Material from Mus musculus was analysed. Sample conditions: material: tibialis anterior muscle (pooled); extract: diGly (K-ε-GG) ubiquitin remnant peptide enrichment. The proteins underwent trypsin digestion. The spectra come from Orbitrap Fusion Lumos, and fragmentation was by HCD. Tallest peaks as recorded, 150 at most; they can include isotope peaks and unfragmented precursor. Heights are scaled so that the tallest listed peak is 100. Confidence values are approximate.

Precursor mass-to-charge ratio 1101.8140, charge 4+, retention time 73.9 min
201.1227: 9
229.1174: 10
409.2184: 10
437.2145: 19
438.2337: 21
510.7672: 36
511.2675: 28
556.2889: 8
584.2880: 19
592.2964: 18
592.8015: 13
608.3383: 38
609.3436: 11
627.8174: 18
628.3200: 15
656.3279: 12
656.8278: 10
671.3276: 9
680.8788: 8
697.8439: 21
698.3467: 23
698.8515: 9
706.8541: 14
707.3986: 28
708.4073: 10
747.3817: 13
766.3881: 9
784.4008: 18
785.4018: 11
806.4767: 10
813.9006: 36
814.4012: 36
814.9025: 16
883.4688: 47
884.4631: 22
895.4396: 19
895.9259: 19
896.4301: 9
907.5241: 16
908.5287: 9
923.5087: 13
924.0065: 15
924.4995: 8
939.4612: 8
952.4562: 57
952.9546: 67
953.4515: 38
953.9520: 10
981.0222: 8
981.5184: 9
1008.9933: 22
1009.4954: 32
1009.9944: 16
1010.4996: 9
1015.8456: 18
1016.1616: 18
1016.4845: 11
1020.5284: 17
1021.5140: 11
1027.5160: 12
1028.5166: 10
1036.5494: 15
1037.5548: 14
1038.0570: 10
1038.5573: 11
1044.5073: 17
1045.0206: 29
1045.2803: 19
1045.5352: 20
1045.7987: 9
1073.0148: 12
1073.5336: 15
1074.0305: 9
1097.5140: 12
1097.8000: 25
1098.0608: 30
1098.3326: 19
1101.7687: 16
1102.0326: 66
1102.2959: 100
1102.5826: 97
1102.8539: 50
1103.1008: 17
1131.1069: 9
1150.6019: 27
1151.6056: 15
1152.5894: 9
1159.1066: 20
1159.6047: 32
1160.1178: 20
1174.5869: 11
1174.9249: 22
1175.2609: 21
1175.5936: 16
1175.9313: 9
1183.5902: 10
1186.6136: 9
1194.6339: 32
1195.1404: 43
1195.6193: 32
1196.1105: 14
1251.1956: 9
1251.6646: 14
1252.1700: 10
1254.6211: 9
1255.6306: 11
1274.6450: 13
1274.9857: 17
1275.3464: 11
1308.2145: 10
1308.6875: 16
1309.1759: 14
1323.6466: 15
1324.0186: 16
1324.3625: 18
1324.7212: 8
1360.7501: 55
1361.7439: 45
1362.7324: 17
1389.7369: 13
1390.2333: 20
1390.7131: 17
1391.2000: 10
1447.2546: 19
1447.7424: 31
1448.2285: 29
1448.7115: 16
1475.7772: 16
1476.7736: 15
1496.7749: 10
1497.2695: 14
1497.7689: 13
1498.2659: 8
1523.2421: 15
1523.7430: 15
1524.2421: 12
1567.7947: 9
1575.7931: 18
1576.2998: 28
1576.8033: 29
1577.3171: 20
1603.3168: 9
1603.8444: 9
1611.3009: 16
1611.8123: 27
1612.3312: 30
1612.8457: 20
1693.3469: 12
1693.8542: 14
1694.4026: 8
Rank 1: VEAHFSLVHYAGTVDYNIAGWLDKNKDPLNETVVGLYQK (confidence 99%)
PTMs: none | Precursor error: +1.0 ppm | Matched intensity: 59% | Bonds covered: 30 of 38 | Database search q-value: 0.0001 | Source protein: Myosin-1 (Myh1, Q5SX40) | Residues whose order the peaks leave open: V1-E2, A3-H4, W21-L22, K24-N25, P28-L29, G35-L36, Y37-K39
Fragment matches:
438.23 → y3
608.34 → y5
707.40 → y6
806.48 → y7
907.52 → y8
1036.55 → y9
1150.60 → y10
1360.75 → y12
680.88 → y12 2+
1475.78 → y13
1603.84 → y14
923.51 → y16 2+
981.02 → y17 2+
1159.11 → y20 2+
1194.63 → y21 2+
1251.20 → y22 2+
1308.21 → y23 2+
1389.74 → y24 2+
1447.25 → y25 2+
1496.77 → y26 2+
1575.79 → y28 2+
1611.30 → y29 2+
1174.59 → y31 3+
229.12 → b2
437.21 → b4
584.29 → b5
671.33 → b6
784.40 → b7
883.47 → b8
1020.53 → b9
510.77 → b9 2+
1183.59 → b10
592.30 → b10 2+
1254.62 → b11
627.82 → b11 2+
656.33 → b12 2+
706.85 → b13 2+
813.90 → b15 2+
895.44 → b16 2+
952.46 → b17 2+
1008.99 → b18 2+
1044.51 → b19 2+
1073.01 → b20 2+
766.39 → b7-H2O
697.84 → b13-H2O 2+
747.38 → b14-H2O 2+
201.12 → a2
409.22 → a4
556.29 → a5
511.27 → b9 2+ isotope
592.80 → b10 2+ isotope
609.34 → y5 isotope
628.32 → b11 2+ isotope
656.83 → b12 2+ isotope
698.35 → b13-H2O 2+ isotope
698.85 → b13-H2O 2+ 2nd isotope
708.41 → y6 isotope
785.40 → b7 isotope
814.40 → b15 2+ isotope
814.90 → b15 2+ 2nd isotope
908.53 → y8 isotope
924.01 → y16 2+ isotope
952.95 → b17 2+ isotope
953.45 → b17 2+ 2nd isotope
953.95 → b17 2+ 3rd isotope
981.52 → y17 2+ isotope
1009.50 → b18 2+ isotope
1009.99 → b18 2+ 2nd isotope
1010.50 → b18 2+ 3rd isotope
1037.55 → y9 isotope
1038.56 → y9 2nd isotope
1151.61 → y10 isotope
1159.60 → y20 2+ isotope
1174.92 → y31 3+ isotope
1175.26 → y31 3+ 2nd isotope
1175.59 → y31 3+ 3rd isotope
1195.14 → y21 2+ isotope
1255.63 → b11 isotope
1361.74 → y12 isotope
1390.23 → y24 2+ isotope
1476.77 → y13 isotope
1497.27 → y26 2+ isotope
1497.77 → y26 2+ 2nd isotope
1498.27 → y26 2+ 3rd isotope
1576.30 → y28 2+ isotope
1576.80 → y28 2+ 2nd isotope
1577.32 → y28 2+ 3rd isotope
1611.81 → y29 2+ isotope